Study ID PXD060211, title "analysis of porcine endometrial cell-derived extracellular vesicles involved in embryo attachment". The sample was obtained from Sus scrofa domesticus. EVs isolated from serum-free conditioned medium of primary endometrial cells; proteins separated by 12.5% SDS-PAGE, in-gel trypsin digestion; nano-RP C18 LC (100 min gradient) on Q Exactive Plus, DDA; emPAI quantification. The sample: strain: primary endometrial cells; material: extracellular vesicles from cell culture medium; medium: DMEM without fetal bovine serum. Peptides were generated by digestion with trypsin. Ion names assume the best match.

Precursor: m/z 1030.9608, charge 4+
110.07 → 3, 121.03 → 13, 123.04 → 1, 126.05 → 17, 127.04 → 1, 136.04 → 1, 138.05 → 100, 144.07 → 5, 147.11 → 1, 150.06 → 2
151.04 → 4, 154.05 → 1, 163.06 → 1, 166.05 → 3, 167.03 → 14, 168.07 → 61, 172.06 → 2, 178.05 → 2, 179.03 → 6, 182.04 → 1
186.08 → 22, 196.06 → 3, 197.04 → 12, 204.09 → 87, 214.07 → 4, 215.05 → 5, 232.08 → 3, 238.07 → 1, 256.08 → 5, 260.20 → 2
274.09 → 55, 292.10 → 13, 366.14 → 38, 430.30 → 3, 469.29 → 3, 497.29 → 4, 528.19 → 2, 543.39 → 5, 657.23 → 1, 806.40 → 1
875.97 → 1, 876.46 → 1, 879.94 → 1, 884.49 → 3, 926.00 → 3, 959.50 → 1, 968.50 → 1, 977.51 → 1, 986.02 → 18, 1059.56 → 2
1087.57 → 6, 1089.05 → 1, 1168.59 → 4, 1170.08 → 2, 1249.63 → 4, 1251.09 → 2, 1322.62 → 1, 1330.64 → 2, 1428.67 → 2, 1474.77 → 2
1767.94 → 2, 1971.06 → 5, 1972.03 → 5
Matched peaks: 147.11 y1+ +K, 260.20 y2+ +I, 430.30 y4+ +GL, 543.39 y5+ +I, 497.29 b4+, 469.29 a4+, 138.05 oxonium HexNAc fragment, 144.07 oxonium HexNAc fragment, 168.07 oxonium HexNAc-2H2O, 186.08 oxonium HexNAc-H2O, 204.09 oxonium HexNAc, 366.14 oxonium HexHexNAc, 528.19 oxonium Hex2HexNAc, 884.49 Y0++, 986.02 Y1++, 1087.57 Y2++, 1168.59 Y3++, 1249.63 Y4++, 1330.64 Y5++, 1971.06 Y1+, 110.07 imm H
Best match: VIFHPDNSTVDIGLIK plus an N-glycan near 2353 Da; its composition is open
P(correct): 0.90